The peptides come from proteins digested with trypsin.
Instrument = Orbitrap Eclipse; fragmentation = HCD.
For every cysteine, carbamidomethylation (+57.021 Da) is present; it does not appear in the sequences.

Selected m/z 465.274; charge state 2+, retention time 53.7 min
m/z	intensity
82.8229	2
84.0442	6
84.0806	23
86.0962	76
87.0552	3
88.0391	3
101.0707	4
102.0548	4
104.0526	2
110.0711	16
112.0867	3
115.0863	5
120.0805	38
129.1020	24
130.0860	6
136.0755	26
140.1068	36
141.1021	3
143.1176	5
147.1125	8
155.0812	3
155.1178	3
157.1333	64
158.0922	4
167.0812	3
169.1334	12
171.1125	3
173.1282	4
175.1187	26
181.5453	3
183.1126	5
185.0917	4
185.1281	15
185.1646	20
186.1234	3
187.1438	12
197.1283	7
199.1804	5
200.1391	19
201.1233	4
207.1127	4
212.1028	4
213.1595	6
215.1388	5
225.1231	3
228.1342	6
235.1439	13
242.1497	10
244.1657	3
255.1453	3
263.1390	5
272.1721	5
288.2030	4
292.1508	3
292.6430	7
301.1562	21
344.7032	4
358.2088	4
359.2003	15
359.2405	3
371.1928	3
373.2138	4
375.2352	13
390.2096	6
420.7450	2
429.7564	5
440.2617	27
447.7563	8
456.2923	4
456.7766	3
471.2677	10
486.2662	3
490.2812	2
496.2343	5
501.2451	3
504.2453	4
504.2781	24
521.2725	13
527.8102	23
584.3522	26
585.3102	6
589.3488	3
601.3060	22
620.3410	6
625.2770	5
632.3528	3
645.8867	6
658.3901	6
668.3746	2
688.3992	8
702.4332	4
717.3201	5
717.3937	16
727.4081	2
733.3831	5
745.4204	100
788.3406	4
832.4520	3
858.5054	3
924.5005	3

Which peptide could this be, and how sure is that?
ALGK[+56.0262]ESLR, probability 0.90

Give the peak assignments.
mz,ion
745.42,y6
86.10,immonium L/I
157.13,a2
175.12,y1
504.28,y4
185.13,b2
375.24,y3
242.15,b3
688.40,y5
84.04,immonium E-H2O
429.76,y7(2+)
358.21,y3-NH3
158.09,y1-NH3
102.05,immonium E
288.20,y2
373.21,y6(2+)
344.70,y5(2+)
486.27,y4-H2O
112.09,immonium R-NH3
371.19,int GK[+56.0262]E
858.51,y7
727.41,y6-H2O

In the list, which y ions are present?
y1, y2, y3, y4, y5, y6 and y7.

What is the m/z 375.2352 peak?
For m/z 375.2352, the assignment is y3: the last 3 residues (SLR), charge 1+.

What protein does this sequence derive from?
Galactokinase (GALK1, P51570, Homo sapiens), residues 249 to 256.

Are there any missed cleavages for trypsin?
Zero.